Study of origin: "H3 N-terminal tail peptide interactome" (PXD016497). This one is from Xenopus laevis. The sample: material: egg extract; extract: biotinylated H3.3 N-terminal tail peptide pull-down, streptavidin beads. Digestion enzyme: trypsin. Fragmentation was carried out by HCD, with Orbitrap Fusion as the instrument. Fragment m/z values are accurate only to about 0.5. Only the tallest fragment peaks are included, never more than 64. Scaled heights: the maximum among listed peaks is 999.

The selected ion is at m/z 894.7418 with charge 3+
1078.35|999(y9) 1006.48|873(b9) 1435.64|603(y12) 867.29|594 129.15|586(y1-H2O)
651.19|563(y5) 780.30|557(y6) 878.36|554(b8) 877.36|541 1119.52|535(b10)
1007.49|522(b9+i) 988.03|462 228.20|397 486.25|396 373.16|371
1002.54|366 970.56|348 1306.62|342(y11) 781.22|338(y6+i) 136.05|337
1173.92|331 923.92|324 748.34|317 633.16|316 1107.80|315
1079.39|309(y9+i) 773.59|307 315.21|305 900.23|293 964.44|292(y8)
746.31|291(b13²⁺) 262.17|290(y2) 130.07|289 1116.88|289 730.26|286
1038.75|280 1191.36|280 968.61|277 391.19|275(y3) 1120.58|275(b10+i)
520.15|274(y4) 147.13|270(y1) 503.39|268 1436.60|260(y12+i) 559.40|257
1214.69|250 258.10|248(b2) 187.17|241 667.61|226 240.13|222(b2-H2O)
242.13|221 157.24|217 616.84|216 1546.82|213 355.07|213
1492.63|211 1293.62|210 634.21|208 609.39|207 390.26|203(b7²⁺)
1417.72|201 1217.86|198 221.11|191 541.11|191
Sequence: KEEMSSSVQLQEDINAIEMEEDK
Est. probability: 0.99
Monoisotopic mass: 2681.2048 Da; Precursor mass error: -0.5 ppm; Matched intensity: 45%